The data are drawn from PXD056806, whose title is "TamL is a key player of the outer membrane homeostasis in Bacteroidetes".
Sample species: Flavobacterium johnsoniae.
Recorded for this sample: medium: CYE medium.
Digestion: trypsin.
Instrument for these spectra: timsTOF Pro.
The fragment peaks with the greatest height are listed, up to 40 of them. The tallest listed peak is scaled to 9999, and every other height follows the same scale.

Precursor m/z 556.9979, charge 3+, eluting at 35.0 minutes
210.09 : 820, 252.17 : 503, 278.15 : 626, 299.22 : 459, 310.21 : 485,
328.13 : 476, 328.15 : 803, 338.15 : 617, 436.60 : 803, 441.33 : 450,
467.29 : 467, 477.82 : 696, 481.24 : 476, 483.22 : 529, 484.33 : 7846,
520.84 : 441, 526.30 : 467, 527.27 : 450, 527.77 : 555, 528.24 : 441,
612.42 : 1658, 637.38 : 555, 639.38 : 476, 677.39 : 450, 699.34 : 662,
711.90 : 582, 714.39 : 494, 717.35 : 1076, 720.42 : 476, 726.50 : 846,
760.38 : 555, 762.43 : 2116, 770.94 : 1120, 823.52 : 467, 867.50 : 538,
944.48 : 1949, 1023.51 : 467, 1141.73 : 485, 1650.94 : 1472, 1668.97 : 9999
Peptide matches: {"KTNQGTSINLKPIVR": "90%"}
Modified residues: none
Explained intensity: 59%
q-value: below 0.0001
Protein's organism: Flavobacterium johnsoniae
Precursor neutral mass: 1667.972 Da
Fragment ions:
484.33: y4
612.42: y5
720.42: y13++
770.94: y14++
717.35: b7
944.48: b9
762.43: y14-NH3++
1668.97: prec